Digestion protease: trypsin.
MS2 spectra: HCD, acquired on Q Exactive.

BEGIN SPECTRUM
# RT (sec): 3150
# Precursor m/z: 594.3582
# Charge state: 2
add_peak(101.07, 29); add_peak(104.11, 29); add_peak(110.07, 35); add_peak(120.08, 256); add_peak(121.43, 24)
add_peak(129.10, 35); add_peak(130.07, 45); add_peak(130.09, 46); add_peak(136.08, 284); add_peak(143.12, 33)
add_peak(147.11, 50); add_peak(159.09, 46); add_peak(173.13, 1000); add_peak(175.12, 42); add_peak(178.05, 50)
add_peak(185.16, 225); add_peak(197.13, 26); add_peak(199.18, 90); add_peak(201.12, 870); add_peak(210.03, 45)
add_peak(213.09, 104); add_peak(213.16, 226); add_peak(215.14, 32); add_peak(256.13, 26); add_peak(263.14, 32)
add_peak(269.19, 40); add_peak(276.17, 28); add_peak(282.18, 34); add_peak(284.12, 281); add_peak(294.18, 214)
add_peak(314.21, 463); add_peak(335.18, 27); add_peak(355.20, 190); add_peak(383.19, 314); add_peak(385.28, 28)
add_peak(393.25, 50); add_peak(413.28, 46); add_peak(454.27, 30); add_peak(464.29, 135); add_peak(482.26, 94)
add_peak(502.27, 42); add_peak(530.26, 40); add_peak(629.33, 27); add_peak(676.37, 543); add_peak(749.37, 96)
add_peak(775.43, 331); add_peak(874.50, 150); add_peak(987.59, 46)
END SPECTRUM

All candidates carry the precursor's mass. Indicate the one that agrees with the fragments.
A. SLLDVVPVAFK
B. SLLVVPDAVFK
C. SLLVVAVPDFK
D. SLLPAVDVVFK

B fits best.

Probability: 0.99
Peak assignments: 120.08 [imm. F], 129.10 [y1-H2O], 130.09 [y1-NH3], 147.11 [y1], 173.13 [a2], 185.16 [internal-LV-CO], 197.13 [internal-VP], 201.12 [b2], 213.09 [internal-PD], 213.16 [internal-LV], 276.17 [y2-H2O], 284.12 [internal-PDA], 294.18 [y2], 314.21 [b3], 383.19 [internal-VPDA], 385.28 [a4], 393.25 [y3], 413.28 [b4], 464.29 [y4], 530.26 [internal-PDAVF], 676.37 [y6], 775.43 [y7], 874.50 [y8], 987.59 [y9]